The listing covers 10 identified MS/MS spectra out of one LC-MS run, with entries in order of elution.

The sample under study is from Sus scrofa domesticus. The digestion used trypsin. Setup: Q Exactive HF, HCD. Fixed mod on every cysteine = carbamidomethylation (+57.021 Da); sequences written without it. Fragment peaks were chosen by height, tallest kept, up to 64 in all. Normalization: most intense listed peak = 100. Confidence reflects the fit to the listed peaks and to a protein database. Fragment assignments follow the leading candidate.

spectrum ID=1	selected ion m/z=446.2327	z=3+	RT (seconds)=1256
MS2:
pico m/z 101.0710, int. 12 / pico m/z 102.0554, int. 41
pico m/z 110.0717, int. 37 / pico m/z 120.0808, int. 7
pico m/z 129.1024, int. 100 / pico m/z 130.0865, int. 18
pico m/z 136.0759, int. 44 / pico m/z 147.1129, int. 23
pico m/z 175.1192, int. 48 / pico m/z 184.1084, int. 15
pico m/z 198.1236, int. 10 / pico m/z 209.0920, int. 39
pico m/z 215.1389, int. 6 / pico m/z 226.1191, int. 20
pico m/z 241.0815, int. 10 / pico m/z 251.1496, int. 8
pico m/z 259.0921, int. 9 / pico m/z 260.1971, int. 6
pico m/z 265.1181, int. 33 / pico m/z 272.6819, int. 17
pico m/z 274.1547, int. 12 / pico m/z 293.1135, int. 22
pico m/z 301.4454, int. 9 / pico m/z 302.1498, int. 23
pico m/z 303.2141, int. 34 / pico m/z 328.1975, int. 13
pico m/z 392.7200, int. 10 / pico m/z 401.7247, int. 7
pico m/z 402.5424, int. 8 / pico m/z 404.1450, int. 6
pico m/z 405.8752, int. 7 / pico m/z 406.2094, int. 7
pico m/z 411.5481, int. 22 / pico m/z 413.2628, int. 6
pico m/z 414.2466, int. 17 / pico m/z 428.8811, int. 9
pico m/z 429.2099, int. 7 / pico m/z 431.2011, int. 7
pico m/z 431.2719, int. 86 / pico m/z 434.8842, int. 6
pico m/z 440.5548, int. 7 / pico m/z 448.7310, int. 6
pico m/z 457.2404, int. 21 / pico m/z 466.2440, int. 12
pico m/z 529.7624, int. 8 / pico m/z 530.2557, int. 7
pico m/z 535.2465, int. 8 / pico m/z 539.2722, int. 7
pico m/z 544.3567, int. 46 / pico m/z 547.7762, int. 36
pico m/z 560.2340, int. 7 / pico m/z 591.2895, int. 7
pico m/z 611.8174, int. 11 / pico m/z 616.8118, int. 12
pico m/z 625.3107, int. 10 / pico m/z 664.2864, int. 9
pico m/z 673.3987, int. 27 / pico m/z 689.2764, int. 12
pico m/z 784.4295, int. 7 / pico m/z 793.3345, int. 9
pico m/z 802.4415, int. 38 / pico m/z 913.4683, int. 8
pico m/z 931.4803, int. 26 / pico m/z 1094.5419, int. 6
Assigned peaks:
101.07,imm Q
102.06,imm E
136.08,imm Y
175.12,y1+
226.12,b2-NH3+
241.08,int. EE-H2O
259.09,int. EE
265.12,int. YE-CO
272.68,y4++
293.11,int. YE
303.21,y2+
328.20,y5-H2O++
392.72,y6-H2O++
401.72,y6++
406.21,b3+
413.26,y3-H2O+
414.25,y3-NH3+
431.27,y3+
440.55,precursor-NH3+++
457.24,y7-H2O++
466.24,y7++
535.25,b4+
544.36,y4+
547.78,y8++
611.82,y9++
664.29,b5+
673.40,y5+
784.43,y6-H2O+
793.33,b6+
802.44,y6+
913.47,y7-H2O+
931.48,y7+
1094.54,y8+
First choice: NKYEEEIQKR [firm]

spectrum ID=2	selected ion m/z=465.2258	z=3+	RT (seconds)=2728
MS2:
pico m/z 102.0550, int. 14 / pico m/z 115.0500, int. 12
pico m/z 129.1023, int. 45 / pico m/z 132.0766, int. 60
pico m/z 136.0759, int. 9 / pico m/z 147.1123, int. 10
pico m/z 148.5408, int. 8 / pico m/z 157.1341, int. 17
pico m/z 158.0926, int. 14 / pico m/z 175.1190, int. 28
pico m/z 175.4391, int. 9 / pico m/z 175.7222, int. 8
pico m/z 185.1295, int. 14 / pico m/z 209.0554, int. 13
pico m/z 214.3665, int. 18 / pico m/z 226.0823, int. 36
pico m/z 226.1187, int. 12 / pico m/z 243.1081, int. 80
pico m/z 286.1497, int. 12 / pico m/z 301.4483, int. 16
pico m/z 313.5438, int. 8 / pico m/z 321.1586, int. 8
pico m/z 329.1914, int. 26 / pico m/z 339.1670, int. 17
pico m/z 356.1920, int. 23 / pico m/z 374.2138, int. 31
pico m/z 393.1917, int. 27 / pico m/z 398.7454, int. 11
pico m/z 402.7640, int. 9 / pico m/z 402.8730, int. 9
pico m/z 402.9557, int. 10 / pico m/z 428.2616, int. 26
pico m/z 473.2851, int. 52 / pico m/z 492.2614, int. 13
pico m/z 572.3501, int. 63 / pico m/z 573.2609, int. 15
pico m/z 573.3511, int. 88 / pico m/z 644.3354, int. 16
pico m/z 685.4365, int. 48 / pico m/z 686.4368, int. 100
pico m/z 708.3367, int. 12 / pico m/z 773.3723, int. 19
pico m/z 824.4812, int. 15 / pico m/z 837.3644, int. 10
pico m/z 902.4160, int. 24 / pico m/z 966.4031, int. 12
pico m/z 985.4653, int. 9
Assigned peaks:
102.06,imm E
157.13,a2+
158.09,y1-NH3+
175.12,y1+
185.13,b2+
329.19,y3-CH4SO+
393.19,y3+
428.26,y4-CH4SO+
492.26,y4+
644.34,y6-CH4SO+
708.34,y6+
773.37,b7+
902.42,b8+
First choice: LADKEESEVAM[Oxidation]R [firm]

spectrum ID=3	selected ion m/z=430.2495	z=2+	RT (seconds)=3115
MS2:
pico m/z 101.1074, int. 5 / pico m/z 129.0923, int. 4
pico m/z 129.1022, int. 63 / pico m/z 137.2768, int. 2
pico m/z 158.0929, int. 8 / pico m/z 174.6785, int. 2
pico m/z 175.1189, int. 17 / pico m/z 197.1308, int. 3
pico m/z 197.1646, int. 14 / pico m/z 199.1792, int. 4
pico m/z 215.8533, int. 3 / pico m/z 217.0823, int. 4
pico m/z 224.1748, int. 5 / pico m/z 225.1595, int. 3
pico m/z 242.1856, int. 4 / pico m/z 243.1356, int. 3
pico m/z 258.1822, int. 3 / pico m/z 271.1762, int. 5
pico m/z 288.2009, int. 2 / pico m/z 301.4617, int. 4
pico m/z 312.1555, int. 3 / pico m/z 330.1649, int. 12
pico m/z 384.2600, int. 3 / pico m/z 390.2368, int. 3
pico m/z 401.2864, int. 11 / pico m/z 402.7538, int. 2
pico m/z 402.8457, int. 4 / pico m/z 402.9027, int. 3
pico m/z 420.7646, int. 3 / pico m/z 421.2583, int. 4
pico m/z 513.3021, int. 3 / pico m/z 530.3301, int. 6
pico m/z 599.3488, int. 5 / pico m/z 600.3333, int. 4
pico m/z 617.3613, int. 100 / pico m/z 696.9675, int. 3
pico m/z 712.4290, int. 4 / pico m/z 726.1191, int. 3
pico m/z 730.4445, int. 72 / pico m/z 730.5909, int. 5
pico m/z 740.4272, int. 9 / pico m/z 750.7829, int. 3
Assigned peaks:
158.09,y1-NH3+
175.12,y1+
217.08,int. SE
243.14,b2+
271.18,y2-NH3+
288.20,y2+
312.16,b3-H2O+
330.16,b3+
384.26,y3-NH3+
401.29,y3+
513.30,y4-NH3+
530.33,y4+
599.35,y5-H2O+
600.33,y5-NH3+
617.36,y5+
712.43,y6-H2O+
730.44,y6+
First choice: ELSELLR [firm]

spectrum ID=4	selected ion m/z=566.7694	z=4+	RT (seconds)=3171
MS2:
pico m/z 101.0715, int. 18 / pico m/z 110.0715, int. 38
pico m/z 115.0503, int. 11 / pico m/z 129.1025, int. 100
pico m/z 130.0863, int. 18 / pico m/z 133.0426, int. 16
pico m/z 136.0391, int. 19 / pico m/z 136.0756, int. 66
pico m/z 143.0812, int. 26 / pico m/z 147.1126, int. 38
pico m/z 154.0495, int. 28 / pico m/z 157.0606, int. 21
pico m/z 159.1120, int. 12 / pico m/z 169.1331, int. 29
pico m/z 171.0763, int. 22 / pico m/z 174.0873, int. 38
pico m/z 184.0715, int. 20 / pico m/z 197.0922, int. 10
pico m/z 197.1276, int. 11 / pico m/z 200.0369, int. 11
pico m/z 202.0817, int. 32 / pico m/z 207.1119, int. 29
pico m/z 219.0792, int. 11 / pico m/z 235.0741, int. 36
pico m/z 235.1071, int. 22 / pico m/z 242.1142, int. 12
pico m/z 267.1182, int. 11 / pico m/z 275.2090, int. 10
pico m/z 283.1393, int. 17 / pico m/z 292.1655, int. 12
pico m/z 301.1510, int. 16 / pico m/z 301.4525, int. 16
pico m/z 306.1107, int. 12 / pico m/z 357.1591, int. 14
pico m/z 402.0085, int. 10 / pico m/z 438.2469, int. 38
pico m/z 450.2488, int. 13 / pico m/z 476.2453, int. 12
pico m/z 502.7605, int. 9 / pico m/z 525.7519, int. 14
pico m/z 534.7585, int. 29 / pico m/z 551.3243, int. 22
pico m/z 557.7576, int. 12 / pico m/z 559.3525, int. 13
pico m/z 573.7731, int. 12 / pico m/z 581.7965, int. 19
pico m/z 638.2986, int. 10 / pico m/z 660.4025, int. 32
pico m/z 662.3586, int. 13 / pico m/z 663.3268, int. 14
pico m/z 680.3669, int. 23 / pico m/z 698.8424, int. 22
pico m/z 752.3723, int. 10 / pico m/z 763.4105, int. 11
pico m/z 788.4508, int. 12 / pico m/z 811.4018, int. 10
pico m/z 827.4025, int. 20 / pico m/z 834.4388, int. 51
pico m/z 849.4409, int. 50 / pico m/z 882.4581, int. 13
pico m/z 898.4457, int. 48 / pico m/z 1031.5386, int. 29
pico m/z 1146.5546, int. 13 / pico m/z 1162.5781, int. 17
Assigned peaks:
101.07,imm Q
110.07,imm H
129.10,y1-H2O+
130.09,y1-NH3+
133.04,imm C(cam)
136.08,imm Y
147.11,y1+
292.17,b2+
476.25,y4+
573.77,y9++
638.30,y10++
849.44,y7+
1146.55,y9+
First choice: YKPVCNQVECHPYLNQSK [good]
Looks chimeric with: SM[Oxidation]AM[Oxidation]ELGPHK, charge 2, m/z 566.76; its peaks: b2+ 235.07, b3+ 306.11, y4+ 438.25, y7+ 827.40, y8+ 898.45

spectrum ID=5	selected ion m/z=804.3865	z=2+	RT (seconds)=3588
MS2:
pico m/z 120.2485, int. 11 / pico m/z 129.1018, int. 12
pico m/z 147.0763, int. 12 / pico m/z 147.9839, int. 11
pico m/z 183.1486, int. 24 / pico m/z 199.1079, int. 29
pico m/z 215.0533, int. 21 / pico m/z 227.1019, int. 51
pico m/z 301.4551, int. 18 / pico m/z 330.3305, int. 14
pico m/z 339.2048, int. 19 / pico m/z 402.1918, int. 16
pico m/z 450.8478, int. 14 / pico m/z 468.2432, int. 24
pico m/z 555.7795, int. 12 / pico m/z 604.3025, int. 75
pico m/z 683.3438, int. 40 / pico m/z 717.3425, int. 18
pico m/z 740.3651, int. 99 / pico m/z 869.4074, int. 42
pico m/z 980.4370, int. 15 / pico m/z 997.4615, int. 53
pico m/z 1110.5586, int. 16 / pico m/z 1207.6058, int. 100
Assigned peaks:
147.08,a2+
199.11,int. PE-CO
227.10,int. PE
468.24,int. EPLQ
555.78,y11++
604.30,y12++
683.34,y7+
717.34,y14++
740.37,y8+
869.41,y9+
980.44,y10-NH3+
997.46,y10+
1110.56,y11+
1207.61,y12+
First choice: SSPEPLQEGPGPEGAR [good]

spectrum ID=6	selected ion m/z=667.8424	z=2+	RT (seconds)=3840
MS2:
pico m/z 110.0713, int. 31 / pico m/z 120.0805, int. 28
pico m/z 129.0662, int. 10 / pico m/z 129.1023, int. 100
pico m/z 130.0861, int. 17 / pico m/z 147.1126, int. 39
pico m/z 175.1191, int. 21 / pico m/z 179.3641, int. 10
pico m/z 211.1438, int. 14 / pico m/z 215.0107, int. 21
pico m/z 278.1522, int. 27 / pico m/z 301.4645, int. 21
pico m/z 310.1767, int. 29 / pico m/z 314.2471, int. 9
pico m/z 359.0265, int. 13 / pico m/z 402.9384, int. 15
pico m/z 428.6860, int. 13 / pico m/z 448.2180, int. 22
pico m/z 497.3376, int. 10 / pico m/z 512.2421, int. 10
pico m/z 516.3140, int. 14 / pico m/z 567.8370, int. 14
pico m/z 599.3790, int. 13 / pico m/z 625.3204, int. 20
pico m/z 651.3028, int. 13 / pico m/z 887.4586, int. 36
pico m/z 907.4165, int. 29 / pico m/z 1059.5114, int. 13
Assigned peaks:
120.08,imm F
129.10,y1-H2O+
130.09,y1-NH3+
147.11,y1+
278.15,y2+
448.22,b4+
887.46,y8+
1059.51,y10+
First choice: KFGDPVVQADMK [good]

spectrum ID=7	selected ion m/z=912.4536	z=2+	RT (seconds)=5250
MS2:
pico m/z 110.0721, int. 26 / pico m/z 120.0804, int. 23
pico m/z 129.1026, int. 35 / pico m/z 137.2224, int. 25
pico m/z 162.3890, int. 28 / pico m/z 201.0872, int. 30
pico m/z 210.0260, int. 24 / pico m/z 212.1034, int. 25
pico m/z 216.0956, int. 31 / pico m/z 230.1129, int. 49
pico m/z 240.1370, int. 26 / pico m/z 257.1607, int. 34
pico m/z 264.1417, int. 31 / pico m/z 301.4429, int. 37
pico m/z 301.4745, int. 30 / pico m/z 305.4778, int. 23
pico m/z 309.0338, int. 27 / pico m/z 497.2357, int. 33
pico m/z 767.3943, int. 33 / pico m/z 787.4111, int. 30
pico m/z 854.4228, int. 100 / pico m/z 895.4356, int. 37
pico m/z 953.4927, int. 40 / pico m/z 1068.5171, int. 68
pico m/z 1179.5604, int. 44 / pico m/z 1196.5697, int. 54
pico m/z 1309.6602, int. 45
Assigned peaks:
129.10,a2+
212.10,int. TQ-H2O
216.10,int. NT
230.11,int. TQ
240.14,b3-H2O+
497.24,b5-H2O+
767.39,y6+
854.42,y7+
953.49,y8+
1068.52,y9+
1179.56,y10-NH3+
1196.57,y10+
1309.66,y11+
First choice: VGTQELQDVSYENTLK [good]

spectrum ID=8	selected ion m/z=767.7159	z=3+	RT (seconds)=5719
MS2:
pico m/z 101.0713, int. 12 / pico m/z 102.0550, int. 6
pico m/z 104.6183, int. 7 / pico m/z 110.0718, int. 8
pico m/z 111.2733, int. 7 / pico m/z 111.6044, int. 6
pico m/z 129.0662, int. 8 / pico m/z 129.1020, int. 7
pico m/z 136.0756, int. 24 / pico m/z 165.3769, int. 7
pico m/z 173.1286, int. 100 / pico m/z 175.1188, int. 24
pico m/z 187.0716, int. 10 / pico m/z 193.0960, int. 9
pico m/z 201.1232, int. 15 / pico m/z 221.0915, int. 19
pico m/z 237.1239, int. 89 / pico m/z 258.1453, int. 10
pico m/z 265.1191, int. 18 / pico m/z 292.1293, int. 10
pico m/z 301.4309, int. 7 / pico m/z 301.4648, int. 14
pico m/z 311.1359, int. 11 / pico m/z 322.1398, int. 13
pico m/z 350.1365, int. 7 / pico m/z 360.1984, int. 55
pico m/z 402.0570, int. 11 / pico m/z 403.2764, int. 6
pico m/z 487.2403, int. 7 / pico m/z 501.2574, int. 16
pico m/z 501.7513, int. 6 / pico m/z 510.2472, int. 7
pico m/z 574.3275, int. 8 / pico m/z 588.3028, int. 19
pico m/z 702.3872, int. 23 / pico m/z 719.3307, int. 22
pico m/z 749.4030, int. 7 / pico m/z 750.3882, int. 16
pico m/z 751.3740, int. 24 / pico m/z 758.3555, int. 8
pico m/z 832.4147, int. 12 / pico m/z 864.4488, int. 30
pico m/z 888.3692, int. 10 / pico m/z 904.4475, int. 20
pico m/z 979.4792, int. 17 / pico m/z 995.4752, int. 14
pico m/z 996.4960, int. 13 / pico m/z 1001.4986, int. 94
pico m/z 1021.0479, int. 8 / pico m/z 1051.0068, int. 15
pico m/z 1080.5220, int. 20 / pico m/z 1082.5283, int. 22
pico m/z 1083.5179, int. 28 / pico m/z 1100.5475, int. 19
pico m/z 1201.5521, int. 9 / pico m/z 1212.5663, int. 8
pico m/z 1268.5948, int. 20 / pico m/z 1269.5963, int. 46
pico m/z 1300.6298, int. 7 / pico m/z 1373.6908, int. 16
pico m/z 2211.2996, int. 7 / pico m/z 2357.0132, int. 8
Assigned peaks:
101.07,imm Q
102.06,imm E
110.07,imm H
173.13,a2+
175.12,y1+
201.12,b2+
258.15,b3+
501.26,y9++
510.25,int. HCIV
574.33,y5+
702.39,y6+
904.45,y8+
1001.50,y9+
1051.01,y19++
1201.55,b11+
1300.63,b12+
1373.69,y12+
First choice: SIGASVEFHCIVPSDQGTQLR [good]

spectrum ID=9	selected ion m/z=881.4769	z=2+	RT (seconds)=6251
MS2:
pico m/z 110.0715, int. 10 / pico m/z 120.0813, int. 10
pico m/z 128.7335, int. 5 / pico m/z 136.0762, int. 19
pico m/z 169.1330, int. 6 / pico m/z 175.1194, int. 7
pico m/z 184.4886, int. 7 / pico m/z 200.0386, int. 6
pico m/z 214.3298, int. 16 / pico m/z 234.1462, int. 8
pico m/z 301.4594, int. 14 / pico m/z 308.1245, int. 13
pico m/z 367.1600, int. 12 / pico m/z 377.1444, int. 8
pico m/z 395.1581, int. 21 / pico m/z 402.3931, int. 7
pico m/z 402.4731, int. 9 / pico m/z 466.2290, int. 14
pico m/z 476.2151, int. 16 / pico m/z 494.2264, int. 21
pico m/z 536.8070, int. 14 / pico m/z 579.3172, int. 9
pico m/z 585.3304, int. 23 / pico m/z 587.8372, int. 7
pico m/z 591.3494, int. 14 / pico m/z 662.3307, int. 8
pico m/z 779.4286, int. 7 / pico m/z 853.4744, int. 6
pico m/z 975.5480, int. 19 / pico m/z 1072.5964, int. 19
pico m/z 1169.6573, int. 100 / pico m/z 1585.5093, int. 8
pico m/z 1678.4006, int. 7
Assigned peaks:
120.08,imm F
136.08,imm Y
234.15,y2+
308.12,int. SGY
395.16,int. SSGY
466.23,a5+
476.22,b5-H2O+
494.23,b5+
536.81,y10++
579.32,int. PPPVST
585.33,y11++
591.35,y5+
779.43,y7+
975.55,y9+
1072.60,y10+
1169.66,y11+
First choice: VSSGYVPPPVSTPFISK [good]

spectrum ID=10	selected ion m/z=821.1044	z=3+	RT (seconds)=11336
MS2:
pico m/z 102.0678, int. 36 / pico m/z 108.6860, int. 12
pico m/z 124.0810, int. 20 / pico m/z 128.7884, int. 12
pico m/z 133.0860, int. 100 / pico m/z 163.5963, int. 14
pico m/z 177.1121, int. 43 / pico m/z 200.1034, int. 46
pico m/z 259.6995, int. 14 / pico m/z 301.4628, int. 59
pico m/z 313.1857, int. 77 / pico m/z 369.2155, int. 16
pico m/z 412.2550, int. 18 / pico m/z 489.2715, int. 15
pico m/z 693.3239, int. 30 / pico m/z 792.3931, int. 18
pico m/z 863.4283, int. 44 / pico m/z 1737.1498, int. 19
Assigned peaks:
200.10,b2+
313.19,b3+
369.22,int. PLSA
412.26,b4+
693.32,y6+
792.39,y7+
863.43,y8+
First choice: AQLVPLSASVSVEFAVAVTDCVAK [good]